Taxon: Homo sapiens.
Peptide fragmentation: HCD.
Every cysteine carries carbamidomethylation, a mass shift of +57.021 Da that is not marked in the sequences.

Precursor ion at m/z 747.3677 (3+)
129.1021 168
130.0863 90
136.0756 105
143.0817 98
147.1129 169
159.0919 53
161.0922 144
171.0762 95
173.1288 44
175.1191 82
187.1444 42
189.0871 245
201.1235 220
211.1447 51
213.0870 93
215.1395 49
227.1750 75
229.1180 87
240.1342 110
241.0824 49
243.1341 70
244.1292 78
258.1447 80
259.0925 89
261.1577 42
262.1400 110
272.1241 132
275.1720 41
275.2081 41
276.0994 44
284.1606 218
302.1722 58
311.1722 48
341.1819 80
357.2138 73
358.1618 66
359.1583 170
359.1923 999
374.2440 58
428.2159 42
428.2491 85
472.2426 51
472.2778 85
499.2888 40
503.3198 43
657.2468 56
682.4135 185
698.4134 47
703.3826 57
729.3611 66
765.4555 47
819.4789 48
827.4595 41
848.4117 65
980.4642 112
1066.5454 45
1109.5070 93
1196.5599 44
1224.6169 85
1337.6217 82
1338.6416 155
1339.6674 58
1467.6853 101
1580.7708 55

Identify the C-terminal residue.
K, that is, lysine.

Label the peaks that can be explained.
147.1129 y1 +K, 262.1400 y2 +D, 359.1923 y3 +P, 472.2778 y4 +I, 682.4135 y6 +PL, 819.4789 y7 +H, 1066.5454 y9 +CS, 1224.6169 y11 +GT, 1338.6416 y12 +N, 1467.6853 y13 +E, 1580.7708 y14 +L, 848.4117 y15²⁺ +D, 189.0871 b2 +ST, 302.1722 b3 +L, 129.1021 y1-H2O, 130.0863 y1-NH3, 244.1292 y2-H2O, 341.1819 y3-H2O, 171.0762 b2-H2O, 284.1606 b3-H2O, 428.2159 b5-H2O, 161.0922 a2, 173.1288 int LS-CO, 187.1444 int TL-CO, 201.1235 int LS, 211.1447 int PL, 213.0870 int PD, 215.1395 int TL, 227.1750 int LI, 229.1180 int DL, 240.1342 int LSG-H2O, 243.1341 int LE, 258.1447 int LSG, 272.1241 int GVD, 357.2138 int LSGV, 358.1618 int DLE, 359.1583 int SGVD

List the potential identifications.
STLSGVDLENGTCSHPLIPDK, secure

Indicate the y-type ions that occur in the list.
y1, y2, y3, y4, y6, y7, y9, y11, y12, y13, y14 and y15.

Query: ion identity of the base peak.
For m/z 359.1923, the assignment is y3: the last 3 residues (PDK), charge 1+.

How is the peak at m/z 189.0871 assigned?
The ion b2 accounts for m/z 189.0871: the first 2 residues (ST), charge 1+.

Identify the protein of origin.
Isoleucine--tRNA ligase, mitochondrial (IARS2, Q9NSE4), residues 352 to 372.